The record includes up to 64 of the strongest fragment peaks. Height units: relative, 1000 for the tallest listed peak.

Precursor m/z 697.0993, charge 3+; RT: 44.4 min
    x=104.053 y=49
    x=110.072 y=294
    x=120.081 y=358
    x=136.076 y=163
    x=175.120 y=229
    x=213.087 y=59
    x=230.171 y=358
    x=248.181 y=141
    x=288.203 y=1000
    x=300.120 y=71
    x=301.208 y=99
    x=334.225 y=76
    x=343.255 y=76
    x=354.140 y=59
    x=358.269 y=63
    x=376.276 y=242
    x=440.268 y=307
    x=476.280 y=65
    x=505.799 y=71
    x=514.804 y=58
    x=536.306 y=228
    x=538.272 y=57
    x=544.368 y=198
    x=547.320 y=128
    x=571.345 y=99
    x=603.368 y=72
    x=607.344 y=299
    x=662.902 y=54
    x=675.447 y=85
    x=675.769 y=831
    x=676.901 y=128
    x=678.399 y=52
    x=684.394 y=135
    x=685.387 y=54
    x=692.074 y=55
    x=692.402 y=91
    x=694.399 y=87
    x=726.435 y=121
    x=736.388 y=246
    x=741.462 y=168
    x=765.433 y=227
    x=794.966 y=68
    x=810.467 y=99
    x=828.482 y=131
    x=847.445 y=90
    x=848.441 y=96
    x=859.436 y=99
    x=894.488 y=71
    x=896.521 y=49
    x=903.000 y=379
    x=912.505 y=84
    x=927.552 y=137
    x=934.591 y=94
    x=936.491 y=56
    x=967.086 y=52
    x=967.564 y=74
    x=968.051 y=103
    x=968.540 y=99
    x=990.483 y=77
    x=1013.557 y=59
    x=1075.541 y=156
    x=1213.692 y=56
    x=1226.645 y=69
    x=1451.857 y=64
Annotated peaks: {"376.276": "y1 +K[TMT6plex]", "544.368": "y3 +PA", "476.280": "b2 +[TMT6plex]-M[Oxidation]V", "675.769": "precursor-CH4SO^3+", "104.053": "imm. M", "230.171": "tag ion"}
Ranking:
1. [TMT6plex]-M[Oxidation]VVLLC[Carbamidomethyl]NLK[TMT6plex]PAK[TMT6plex] (0.85)
PTMs: a TMT 6/10/11-plex tag on the N-terminus, oxidation on M1, carbamidomethylation on C6, a TMT 6/10/11-plex tag on K9 and a TMT 6/10/11-plex tag on K12 | Chemical formula: C86[13C]12H172N19[15N]3O22S2 | Theoretical neutral mass: 2088.2772 Da | Precursor mass error: -0.5 ppm | Explained intensity: 18%

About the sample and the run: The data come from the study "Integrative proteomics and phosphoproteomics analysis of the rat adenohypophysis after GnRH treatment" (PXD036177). In terms of species, the sample is from Rattus norvegicus. The sample: material: adenohypophysis; multiplexed conditions: negative control and GnRH (gonadorelin) treated. Cleaved with trypsin. Data were collected with HCD fragmentation on Q Exactive HF.